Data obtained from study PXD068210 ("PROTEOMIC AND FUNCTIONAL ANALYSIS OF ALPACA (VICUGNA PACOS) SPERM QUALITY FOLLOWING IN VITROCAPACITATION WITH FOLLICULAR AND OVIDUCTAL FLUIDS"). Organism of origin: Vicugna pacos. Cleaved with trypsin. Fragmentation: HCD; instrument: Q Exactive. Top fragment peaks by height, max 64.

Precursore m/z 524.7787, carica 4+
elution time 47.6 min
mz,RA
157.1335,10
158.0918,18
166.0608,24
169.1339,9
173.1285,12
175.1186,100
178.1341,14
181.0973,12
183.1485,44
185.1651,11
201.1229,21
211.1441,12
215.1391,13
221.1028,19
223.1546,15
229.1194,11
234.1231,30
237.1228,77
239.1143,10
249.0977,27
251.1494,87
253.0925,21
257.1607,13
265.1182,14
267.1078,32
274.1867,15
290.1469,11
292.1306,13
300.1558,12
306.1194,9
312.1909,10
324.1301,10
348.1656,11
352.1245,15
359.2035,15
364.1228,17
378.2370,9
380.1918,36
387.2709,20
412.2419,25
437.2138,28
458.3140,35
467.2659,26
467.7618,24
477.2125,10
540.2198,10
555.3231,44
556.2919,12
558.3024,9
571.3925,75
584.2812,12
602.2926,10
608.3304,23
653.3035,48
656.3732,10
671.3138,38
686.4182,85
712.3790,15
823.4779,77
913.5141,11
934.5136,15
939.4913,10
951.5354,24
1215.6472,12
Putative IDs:
  LHEGFSPITYQHDLALVR, probability 99%
Modified residues: none
Molecular formula: C96H146N26O27
Calculated monoisotopic mass: 2095.0851 Da
Precursor error: +0.3 ppm
Matched intensity: 74%
Backbone bonds with an ion: 13 of 17
Measured neutral mass: 2095.086 Da
Order not shown by the fragments: L1-H2, P7-I8, T9-Y10, L14-A15
Matched peaks:
y1-17	158.09
y1	175.12
internal-PI-28	183.15
internal-DL-28	201.12
internal-PI	211.14
internal-IT	215.14
a2	223.15
internal-DL	229.12
internal-TY-28	237.12
internal-HE-28	239.11
internal-HE-18	249.10
b2	251.15
internal-HD	253.09
y2-17	257.16
internal-TY	265.12
internal-HE	267.11
y2	274.19
internal-YQ	292.13
internal-DLA	300.16
internal-HEG-18	306.12
internal-PIT	312.19
internal-HEG	324.13
b3	380.19
y3	387.27
y7^2	412.24
b4	437.21
y8-18^2	467.27
y8-17^2	467.76
y5	571.39
b5	584.28
y10^2	608.33
b6-18	653.30
b6	671.31
y6	686.42
y7	823.48
y8-17	934.51
y8	951.54
y10	1215.65